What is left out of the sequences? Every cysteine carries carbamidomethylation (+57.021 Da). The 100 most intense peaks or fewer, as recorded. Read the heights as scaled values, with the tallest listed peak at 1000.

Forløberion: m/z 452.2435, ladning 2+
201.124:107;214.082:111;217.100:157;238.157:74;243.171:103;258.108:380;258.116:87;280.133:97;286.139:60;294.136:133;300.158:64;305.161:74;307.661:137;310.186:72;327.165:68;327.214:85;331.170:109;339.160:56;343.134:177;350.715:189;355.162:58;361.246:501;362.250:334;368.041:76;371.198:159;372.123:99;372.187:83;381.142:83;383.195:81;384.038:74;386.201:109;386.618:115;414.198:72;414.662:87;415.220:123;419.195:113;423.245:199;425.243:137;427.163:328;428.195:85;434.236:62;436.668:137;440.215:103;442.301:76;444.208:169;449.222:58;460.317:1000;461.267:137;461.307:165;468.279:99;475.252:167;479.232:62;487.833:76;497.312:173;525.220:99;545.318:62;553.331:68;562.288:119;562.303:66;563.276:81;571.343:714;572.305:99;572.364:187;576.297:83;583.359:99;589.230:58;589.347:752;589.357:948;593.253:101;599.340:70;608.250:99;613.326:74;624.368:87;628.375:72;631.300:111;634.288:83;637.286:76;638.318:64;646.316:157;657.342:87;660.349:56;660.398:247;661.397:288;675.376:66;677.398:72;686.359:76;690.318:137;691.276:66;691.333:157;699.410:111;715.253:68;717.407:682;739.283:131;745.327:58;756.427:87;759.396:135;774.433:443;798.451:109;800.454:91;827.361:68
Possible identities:
1. EGGAEVTLK	99%
Mods: none
Molecular formula: C38H66N10O15
Calculated monoisotopic mass: 902.4709 Da
Intensity explained: 35%
Backbone bonds with an ion: 6 of 8
Protein match: NAD(P)H dehydrogenase (quinone) (BruAb1_1054, Q57D82)
Protein positions: 28-36
Residues the ladder does not order: T7-K9
Peak assignments:
m/z 361.246: y3
m/z 460.317: y4
m/z 589.357: y5
m/z 660.398: y6
m/z 717.407: y7
m/z 774.433: y8
m/z 243.171: y2-NH3
m/z 442.301: y4-H2O
m/z 571.343: y5-H2O
m/z 699.410: y7-H2O
m/z 756.427: y8-H2O
m/z 258.108: int GAE
m/z 300.158: int AEV

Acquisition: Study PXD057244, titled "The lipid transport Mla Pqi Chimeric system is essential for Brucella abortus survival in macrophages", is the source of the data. Sample organism: Brucella abortus. Sample details: material: cell lysate; extract: Strep-tag affinity pull-down of MpcA (MagStrep XT beads). The sample was digested using trypsin. Tandem mass spectra were obtained on timsTOF Pro.